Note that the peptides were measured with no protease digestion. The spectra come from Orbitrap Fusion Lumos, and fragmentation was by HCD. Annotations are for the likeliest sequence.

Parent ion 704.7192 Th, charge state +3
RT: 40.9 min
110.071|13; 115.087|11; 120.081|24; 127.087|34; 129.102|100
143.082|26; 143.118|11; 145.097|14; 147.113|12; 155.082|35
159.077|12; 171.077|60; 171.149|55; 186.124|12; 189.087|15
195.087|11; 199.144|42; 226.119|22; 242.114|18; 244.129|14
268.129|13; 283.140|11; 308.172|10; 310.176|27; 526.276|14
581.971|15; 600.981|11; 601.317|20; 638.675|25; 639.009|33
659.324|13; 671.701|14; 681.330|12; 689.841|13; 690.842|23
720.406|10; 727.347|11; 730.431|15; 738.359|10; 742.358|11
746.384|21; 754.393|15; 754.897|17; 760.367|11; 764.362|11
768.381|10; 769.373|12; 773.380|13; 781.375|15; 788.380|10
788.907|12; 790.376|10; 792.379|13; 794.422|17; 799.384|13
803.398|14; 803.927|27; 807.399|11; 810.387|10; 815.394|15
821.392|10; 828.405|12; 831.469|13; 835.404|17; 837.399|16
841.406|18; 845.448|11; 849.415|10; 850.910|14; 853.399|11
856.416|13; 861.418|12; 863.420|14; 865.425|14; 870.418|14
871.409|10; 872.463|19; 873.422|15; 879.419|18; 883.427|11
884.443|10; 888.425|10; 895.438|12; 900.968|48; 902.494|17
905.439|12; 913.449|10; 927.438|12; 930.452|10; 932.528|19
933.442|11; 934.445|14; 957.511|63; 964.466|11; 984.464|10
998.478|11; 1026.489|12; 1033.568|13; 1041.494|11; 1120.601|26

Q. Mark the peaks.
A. 147.113 y1+ +K, 310.176 y2+ +Y, 730.431 y6+, 831.469 y7+ +T, 932.528 y8+ +T, 1033.568 y9+ +T, 1120.601 y10+ +S, 754.393 y14++, 803.927 y15++ +V, 872.463 y16++ +H, 900.968 y17++ +G, 600.981 y17+++, 957.511 y18++ +I, 638.675 y18+++, 671.701 y19+++ +V, 199.144 b2+ +VV, 720.406 b7+, 788.907 b16++, 845.448 b17++ +L, 129.102 y1-H2O+, 171.149 a2+, 308.172 internal IGH, 110.071 imm(H), 601.317 y17+++ iso1, 639.009 y18+++ iso1, 754.897 y14++ iso1

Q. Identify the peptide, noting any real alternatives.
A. VVIGHVDSGKSTTTGHLIYK
Confidence in the match: secure